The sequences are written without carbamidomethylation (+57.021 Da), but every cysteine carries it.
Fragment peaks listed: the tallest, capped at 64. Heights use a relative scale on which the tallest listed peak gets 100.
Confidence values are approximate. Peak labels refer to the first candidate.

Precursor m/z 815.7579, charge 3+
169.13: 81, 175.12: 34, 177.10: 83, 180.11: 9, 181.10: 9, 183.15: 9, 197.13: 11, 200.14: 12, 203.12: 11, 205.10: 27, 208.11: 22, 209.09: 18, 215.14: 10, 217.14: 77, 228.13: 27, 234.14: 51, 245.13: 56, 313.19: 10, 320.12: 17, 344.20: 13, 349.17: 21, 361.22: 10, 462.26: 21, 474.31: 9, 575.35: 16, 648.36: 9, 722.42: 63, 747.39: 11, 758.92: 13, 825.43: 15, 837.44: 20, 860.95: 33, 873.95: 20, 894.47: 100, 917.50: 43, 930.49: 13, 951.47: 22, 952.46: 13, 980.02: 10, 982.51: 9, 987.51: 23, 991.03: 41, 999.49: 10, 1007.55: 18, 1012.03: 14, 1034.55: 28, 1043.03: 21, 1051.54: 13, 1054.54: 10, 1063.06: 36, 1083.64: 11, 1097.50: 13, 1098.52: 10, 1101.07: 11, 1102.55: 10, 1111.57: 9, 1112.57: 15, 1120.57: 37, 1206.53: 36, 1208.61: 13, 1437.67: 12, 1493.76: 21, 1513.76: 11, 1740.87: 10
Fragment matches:
y2 +SK: 234.14
y3 +D: 349.17
y4 +L: 462.26
y6 +SV: 648.36
y14^2+: 758.92
y16^2+ +DD: 873.95
y17^2+ +I: 930.49
y18^2+ +N: 987.51
y19^2+ +Q: 1051.54
y20^2+ +V: 1101.07
b2 +IM: 245.13
b3 +V: 344.20
y19-NH3^2+: 1043.03
a2: 217.14
Assignment: IMVQNIDDVLQRGDSLSVLDSK, probability 90%
PTMs: none
Monoisotopic mass: 2444.2581 Da
Precursor mass error: -2.5 ppm
Share of listed intensity explained: 24%
Backbone bonds with an ion: 10 of 21
Species: Dreissena polymorpha
Order not fixed by the main ion series: I1-M2, V9-L16, S17-V18, S21-K22

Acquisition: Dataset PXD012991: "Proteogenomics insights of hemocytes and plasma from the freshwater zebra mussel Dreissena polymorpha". The sample was prepared from Dreissena polymorpha. The proteins had been digested by trypsin. The instrument in this experiment was Q Exactive.